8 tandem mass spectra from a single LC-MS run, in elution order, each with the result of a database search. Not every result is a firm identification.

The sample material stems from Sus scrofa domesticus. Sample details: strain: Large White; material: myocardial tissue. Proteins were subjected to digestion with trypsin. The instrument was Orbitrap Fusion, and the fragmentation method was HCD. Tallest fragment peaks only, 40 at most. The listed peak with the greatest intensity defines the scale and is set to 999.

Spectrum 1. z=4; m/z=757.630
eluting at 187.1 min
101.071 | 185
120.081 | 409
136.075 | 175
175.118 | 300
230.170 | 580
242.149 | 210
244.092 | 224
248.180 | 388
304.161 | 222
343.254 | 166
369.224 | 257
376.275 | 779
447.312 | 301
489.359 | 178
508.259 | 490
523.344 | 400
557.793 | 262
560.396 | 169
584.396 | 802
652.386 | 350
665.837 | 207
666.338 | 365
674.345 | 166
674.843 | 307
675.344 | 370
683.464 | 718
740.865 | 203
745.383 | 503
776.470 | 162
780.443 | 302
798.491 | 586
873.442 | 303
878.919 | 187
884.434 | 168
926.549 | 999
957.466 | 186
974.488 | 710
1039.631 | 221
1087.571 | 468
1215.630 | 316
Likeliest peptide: [+229.1629]-RADGANSNVFSMFEQTQIQEFK[+229.1629] and a sodium ion in place of a proton (+21.982 Da), position not fixed by the fragments
Estimated confidence: toss-up, 40%
Runners-up: -
Annotation:
101.071 | 185 (imm. Q)
120.081 | 409 (imm. F)
136.075 | 175 (unassigned)
175.118 | 300 (unassigned)
230.170 | 580 (cleaved tag)
242.149 | 210 (unassigned)
244.092 | 224 (int(ADG))
248.180 | 388 (unassigned)
304.161 | 222 (unassigned)
343.254 | 166 (unassigned)
369.224 | 257 (unassigned)
376.275 | 779 (y1)
447.312 | 301 (unassigned)
489.359 | 178 (unassigned)
508.259 | 490 (b8²⁺)
523.344 | 400 (y2)
557.793 | 262 (b9²⁺)
560.396 | 169 (unassigned)
584.396 | 802 (unassigned)
652.386 | 350 (y3)
665.837 | 207 (b11-H2O²⁺)
666.338 | 365 (unassigned)
674.345 | 166 (unassigned)
674.843 | 307 (b11²⁺)
675.344 | 370 (b11²⁺ 13C)
683.464 | 718 (unassigned)
740.865 | 203 (unassigned)
745.383 | 503 (unassigned)
776.470 | 162 (unassigned)
780.443 | 302 (y4)
798.491 | 586 (unassigned)
873.442 | 303 (unassigned)
878.919 | 187 (unassigned)
884.434 | 168 (b7-NH3)
926.549 | 999 (unassigned)
957.466 | 186 (y13²⁺)
974.488 | 710 (unassigned)
1039.631 | 221 (unassigned)
1087.571 | 468 (unassigned)
1215.630 | 316 (unassigned)

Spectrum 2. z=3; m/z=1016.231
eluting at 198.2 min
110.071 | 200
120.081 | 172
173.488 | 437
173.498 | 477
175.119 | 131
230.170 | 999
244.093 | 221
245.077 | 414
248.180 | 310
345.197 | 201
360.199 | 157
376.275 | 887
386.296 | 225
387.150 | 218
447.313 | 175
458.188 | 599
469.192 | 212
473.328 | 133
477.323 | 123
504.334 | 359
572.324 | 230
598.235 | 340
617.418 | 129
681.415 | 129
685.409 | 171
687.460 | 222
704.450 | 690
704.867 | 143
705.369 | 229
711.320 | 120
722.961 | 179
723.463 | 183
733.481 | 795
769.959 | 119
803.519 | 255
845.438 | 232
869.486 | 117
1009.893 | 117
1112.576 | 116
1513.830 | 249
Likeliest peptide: [+229.1629]-DLNLC[+57.0215]PTELEADLGK[+229.1629]TEPLTK[+229.1629] isolated at M+2
Estimated confidence: very likely, 90%
Runners-up: -
Annotation:
110.071 | 200 (unassigned)
120.081 | 172 (unassigned)
173.488 | 437 (unassigned)
173.498 | 477 (unassigned)
175.119 | 131 (unassigned)
230.170 | 999 (cleaved tag)
244.093 | 221 (unassigned)
245.077 | 414 (unassigned)
248.180 | 310 (unassigned)
345.197 | 201 (b1)
360.199 | 157 (unassigned)
376.275 | 887 (y1)
386.296 | 225 (unassigned)
387.150 | 218 (unassigned)
447.313 | 175 (unassigned)
458.188 | 599 (unassigned)
469.192 | 212 (unassigned)
473.328 | 133 (unassigned)
477.323 | 123 (y2)
504.334 | 359 (unassigned)
572.324 | 230 (b3)
598.235 | 340 (unassigned)
617.418 | 129 (unassigned)
681.415 | 129 (unassigned)
685.409 | 171 (b4)
687.460 | 222 (y4)
704.450 | 690 (unassigned)
704.867 | 143 (unassigned)
705.369 | 229 (unassigned)
711.320 | 120 (unassigned)
722.961 | 179 (y9²⁺)
723.463 | 183 (y9²⁺ 13C)
733.481 | 795 (unassigned)
769.959 | 119 (unassigned)
803.519 | 255 (unassigned)
845.438 | 232 (b5)
869.486 | 117 (unassigned)
1009.893 | 117 (precursor-NH3³⁺)
1112.576 | 116 (unassigned)
1513.830 | 249 (unassigned)

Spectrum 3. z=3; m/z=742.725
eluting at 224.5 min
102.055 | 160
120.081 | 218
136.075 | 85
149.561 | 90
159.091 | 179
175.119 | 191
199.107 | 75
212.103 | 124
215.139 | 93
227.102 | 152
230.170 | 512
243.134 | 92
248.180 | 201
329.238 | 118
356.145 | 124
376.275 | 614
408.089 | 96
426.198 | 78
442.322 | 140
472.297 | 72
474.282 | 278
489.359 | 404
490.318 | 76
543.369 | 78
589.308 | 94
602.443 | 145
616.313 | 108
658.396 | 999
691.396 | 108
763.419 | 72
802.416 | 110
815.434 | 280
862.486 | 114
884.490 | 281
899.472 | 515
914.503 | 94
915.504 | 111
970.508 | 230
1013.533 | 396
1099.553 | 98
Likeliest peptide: [+229.1629]-VITDPEELEAPNVDWLR isolated at M+1
Estimated confidence: near certain, 99%
Runners-up: -
Annotation:
102.055 | 160 (imm. E)
120.081 | 218 (unassigned)
136.075 | 85 (unassigned)
149.561 | 90 (unassigned)
159.091 | 179 (imm. W)
175.119 | 191 (y1)
199.107 | 75 (int(PE-CO))
212.103 | 124 (int(PN))
215.139 | 93 (int(IT))
227.102 | 152 (int(PE))
230.170 | 512 (cleaved tag)
243.134 | 92 (int(EL))
248.180 | 201 (unassigned)
329.238 | 118 (b1)
356.145 | 124 (int(PEE))
376.275 | 614 (unassigned)
408.089 | 96 (unassigned)
426.198 | 78 (int(PNVD))
442.322 | 140 (b2)
472.297 | 72 (unassigned)
474.282 | 278 (y3)
489.359 | 404 (unassigned)
490.318 | 76 (unassigned)
543.369 | 78 (b3)
589.308 | 94 (y4)
602.443 | 145 (unassigned)
616.313 | 108 (unassigned)
658.396 | 999 (b4)
691.396 | 108 (unassigned)
763.419 | 72 (unassigned)
802.416 | 110 (y6)
815.434 | 280 (unassigned)
862.486 | 114 (unassigned)
884.490 | 281 (b6)
899.472 | 515 (y7)
914.503 | 94 (unassigned)
915.504 | 111 (unassigned)
970.508 | 230 (y8)
1013.533 | 396 (b7)
1099.553 | 98 (y9)

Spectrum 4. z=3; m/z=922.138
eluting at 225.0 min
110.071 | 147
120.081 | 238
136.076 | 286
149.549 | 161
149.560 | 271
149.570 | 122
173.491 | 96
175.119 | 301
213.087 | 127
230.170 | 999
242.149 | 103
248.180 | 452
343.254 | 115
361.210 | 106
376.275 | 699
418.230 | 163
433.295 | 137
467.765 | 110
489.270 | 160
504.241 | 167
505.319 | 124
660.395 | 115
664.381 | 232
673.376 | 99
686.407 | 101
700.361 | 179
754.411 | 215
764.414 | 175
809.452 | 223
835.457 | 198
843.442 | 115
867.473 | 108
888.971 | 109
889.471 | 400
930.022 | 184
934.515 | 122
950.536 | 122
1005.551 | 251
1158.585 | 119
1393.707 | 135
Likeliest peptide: [+229.1629]-YSVGQAVAYMAPGSFAEYTVVPAR isolated at M+1
Estimated confidence: very likely, 90%
Runners-up: -
Annotation:
110.071 | 147 (unassigned)
120.081 | 238 (imm. F)
136.076 | 286 (imm. Y)
149.549 | 161 (unassigned)
149.560 | 271 (unassigned)
149.570 | 122 (unassigned)
173.491 | 96 (unassigned)
175.119 | 301 (y1)
213.087 | 127 (unassigned)
230.170 | 999 (cleaved tag)
242.149 | 103 (int(AVA))
248.180 | 452 (unassigned)
343.254 | 115 (unassigned)
361.210 | 106 (unassigned)
376.275 | 699 (unassigned)
418.230 | 163 (unassigned)
433.295 | 137 (unassigned)
467.765 | 110 (unassigned)
489.270 | 160 (unassigned)
504.241 | 167 (unassigned)
505.319 | 124 (unassigned)
660.395 | 115 (unassigned)
664.381 | 232 (unassigned)
673.376 | 99 (unassigned)
686.407 | 101 (unassigned)
700.361 | 179 (unassigned)
754.411 | 215 (unassigned)
764.414 | 175 (b5)
809.452 | 223 (unassigned)
835.457 | 198 (b6)
843.442 | 115 (unassigned)
867.473 | 108 (unassigned)
888.971 | 109 (unassigned)
889.471 | 400 (unassigned)
930.022 | 184 (unassigned)
934.515 | 122 (b7)
950.536 | 122 (unassigned)
1005.551 | 251 (b8)
1158.585 | 119 (unassigned)
1393.707 | 135 (y13)

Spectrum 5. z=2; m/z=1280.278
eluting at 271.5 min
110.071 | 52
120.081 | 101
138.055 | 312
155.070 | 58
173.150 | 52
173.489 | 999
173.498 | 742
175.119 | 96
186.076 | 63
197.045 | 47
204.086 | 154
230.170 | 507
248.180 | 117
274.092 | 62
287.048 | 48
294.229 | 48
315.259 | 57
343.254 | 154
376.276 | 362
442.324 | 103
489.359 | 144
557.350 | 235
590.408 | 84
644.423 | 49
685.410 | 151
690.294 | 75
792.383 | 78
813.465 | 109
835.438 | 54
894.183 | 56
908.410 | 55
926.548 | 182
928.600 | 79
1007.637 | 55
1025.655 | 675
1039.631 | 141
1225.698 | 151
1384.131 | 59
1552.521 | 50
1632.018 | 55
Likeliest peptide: [+229.1629]-LVN[+0.9840]QQLLADPLVPPQLTIK[+229.1629]
Estimated confidence: near certain, 99%
Runners-up: -
Annotation:
110.071 | 52 (unassigned)
120.081 | 101 (unassigned)
138.055 | 312 (unassigned)
155.070 | 58 (unassigned)
173.150 | 52 (unassigned)
173.489 | 999 (unassigned)
173.498 | 742 (unassigned)
175.119 | 96 (unassigned)
186.076 | 63 (unassigned)
197.045 | 47 (unassigned)
204.086 | 154 (unassigned)
230.170 | 507 (cleaved tag)
248.180 | 117 (unassigned)
274.092 | 62 (unassigned)
287.048 | 48 (unassigned)
294.229 | 48 (unassigned)
315.259 | 57 (a1)
343.254 | 154 (b1)
376.276 | 362 (y1)
442.324 | 103 (b2)
489.359 | 144 (y2)
557.350 | 235 (b3)
590.408 | 84 (y3)
644.423 | 49 (unassigned)
685.410 | 151 (b4)
690.294 | 75 (unassigned)
792.383 | 78 (unassigned)
813.465 | 109 (b5)
835.438 | 54 (unassigned)
894.183 | 56 (unassigned)
908.410 | 55 (unassigned)
926.548 | 182 (b6)
928.600 | 79 (y6)
1007.637 | 55 (y7-H2O)
1025.655 | 675 (y7)
1039.631 | 141 (b7)
1225.698 | 151 (b9)
1384.131 | 59 (unassigned)
1552.521 | 50 (unassigned)
1632.018 | 55 (unassigned)

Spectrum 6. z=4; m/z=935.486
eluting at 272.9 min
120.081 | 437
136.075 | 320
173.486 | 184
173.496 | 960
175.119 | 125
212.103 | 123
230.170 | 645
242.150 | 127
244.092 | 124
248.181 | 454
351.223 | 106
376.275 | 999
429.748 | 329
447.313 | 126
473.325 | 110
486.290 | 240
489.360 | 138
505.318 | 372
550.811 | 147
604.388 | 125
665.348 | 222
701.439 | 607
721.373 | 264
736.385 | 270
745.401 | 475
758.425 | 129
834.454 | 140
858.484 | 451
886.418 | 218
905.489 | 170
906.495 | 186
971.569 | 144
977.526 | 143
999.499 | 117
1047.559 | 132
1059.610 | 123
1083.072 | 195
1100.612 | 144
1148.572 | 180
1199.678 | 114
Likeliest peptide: [+229.1629]-ATAASNLIEVFVDGQSVMVEP[+15.9949]GTTVLQAC[+57.0215]EK[+229.1629]
Estimated confidence: likely, 70%
Runners-up: [+229.1629]-ATAASNLIEVFVDGQSVM[+15.9949]VEPGTTVLQAC[+57.0215]EK[+229.1629], long shot, 20%
Annotation, assuming the first:
120.081 | 437 (imm. F)
136.075 | 320 (unassigned)
173.486 | 184 (unassigned)
173.496 | 960 (unassigned)
175.119 | 125 (unassigned)
212.103 | 123 (unassigned)
230.170 | 645 (cleaved tag)
242.150 | 127 (unassigned)
244.092 | 124 (unassigned)
248.181 | 454 (unassigned)
351.223 | 106 (unassigned)
376.275 | 999 (y1)
429.748 | 329 (unassigned)
447.313 | 126 (unassigned)
473.325 | 110 (unassigned)
486.290 | 240 (unassigned)
489.360 | 138 (unassigned)
505.318 | 372 (y2)
550.811 | 147 (unassigned)
604.388 | 125 (unassigned)
665.348 | 222 (y3)
701.439 | 607 (unassigned)
721.373 | 264 (unassigned)
736.385 | 270 (y4)
745.401 | 475 (b6)
758.425 | 129 (unassigned)
834.454 | 140 (unassigned)
858.484 | 451 (b7)
886.418 | 218 (unassigned)
905.489 | 170 (unassigned)
906.495 | 186 (unassigned)
971.569 | 144 (b8)
977.526 | 143 (y6)
999.499 | 117 (unassigned)
1047.559 | 132 (unassigned)
1059.610 | 123 (unassigned)
1083.072 | 195 (unassigned)
1100.612 | 144 (b9)
1148.572 | 180 (unassigned)
1199.678 | 114 (b10)

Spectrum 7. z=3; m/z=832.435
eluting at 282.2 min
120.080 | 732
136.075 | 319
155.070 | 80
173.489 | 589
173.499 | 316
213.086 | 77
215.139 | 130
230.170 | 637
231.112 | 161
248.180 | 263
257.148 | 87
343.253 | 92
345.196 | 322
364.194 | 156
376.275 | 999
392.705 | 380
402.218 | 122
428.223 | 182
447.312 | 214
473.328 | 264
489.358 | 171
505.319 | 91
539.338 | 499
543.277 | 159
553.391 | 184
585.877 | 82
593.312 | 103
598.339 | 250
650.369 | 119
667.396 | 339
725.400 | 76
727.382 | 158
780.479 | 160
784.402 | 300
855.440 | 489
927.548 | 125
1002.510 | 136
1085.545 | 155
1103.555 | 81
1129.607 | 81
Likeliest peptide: [+229.1629]-N[+0.9840]GPVEGAFTVYSDFLQYK[+229.1629] isolated at M+1
Estimated confidence: very likely, 85%
Runners-up: -
Annotation:
120.080 | 732 (imm. F)
136.075 | 319 (imm. Y)
155.070 | 80 (unassigned)
173.489 | 589 (unassigned)
173.499 | 316 (unassigned)
213.086 | 77 (unassigned)
215.139 | 130 (unassigned)
230.170 | 637 (cleaved tag)
231.112 | 161 (unassigned)
248.180 | 263 (unassigned)
257.148 | 87 (unassigned)
343.253 | 92 (unassigned)
345.196 | 322 (b1)
364.194 | 156 (unassigned)
376.275 | 999 (y1)
392.705 | 380 (unassigned)
402.218 | 122 (b2)
428.223 | 182 (unassigned)
447.312 | 214 (unassigned)
473.328 | 264 (unassigned)
489.358 | 171 (unassigned)
505.319 | 91 (unassigned)
539.338 | 499 (y2)
543.277 | 159 (unassigned)
553.391 | 184 (unassigned)
585.877 | 82 (unassigned)
593.312 | 103 (unassigned)
598.339 | 250 (b4)
650.369 | 119 (y3-NH3)
667.396 | 339 (y3)
725.400 | 76 (unassigned)
727.382 | 158 (b5)
780.479 | 160 (y4)
784.402 | 300 (b6)
855.440 | 489 (b7)
927.548 | 125 (y5)
1002.510 | 136 (b8)
1085.545 | 155 (b9-H2O)
1103.555 | 81 (b9)
1129.607 | 81 (y7)

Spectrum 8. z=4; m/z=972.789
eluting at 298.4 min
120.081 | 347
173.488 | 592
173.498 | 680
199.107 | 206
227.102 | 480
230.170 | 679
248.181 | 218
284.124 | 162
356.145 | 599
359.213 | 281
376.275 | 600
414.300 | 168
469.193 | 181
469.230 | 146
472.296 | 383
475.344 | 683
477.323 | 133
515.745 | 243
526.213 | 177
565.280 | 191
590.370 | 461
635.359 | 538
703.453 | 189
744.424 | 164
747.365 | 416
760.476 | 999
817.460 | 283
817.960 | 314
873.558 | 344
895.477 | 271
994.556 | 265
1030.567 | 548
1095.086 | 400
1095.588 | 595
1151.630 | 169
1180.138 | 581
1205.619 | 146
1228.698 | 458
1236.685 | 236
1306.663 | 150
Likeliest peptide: [+229.1629]-EIYPYVIQELRPTLN[+0.9840]ELGISTPEELGLDK[+229.1629]V
Estimated confidence: very likely, 85%
Runners-up: [+229.1629]-EIYPYVIQ[+0.9840]ELRPTLNELGISTPEELGLDK[+229.1629]V, long shot, 10%
Annotation, assuming the first:
120.081 | 347 (unassigned)
173.488 | 592 (unassigned)
173.498 | 680 (unassigned)
199.107 | 206 (int(PT))
227.102 | 480 (int(PE))
230.170 | 679 (cleaved tag)
248.181 | 218 (unassigned)
284.124 | 162 (unassigned)
356.145 | 599 (int(PEE))
359.213 | 281 (b1)
376.275 | 600 (unassigned)
414.300 | 168 (unassigned)
469.193 | 181 (unassigned)
469.230 | 146 (int(PEEL))
472.296 | 383 (b2)
475.344 | 683 (y2)
477.323 | 133 (unassigned)
515.745 | 243 (unassigned)
526.213 | 177 (unassigned)
565.280 | 191 (unassigned)
590.370 | 461 (y3)
635.359 | 538 (b3)
703.453 | 189 (y4)
744.424 | 164 (unassigned)
747.365 | 416 (unassigned)
760.476 | 999 (y5)
817.460 | 283 (b11²⁺)
817.960 | 314 (b11²⁺ 13C)
873.558 | 344 (y6)
895.477 | 271 (b5)
994.556 | 265 (unassigned)
1030.567 | 548 (b15²⁺)
1095.086 | 400 (b16²⁺)
1095.588 | 595 (b16²⁺ 13C)
1151.630 | 169 (b17²⁺)
1180.138 | 581 (b18²⁺)
1205.619 | 146 (unassigned)
1228.698 | 458 (y9)
1236.685 | 236 (b19²⁺)
1306.663 | 150 (unassigned)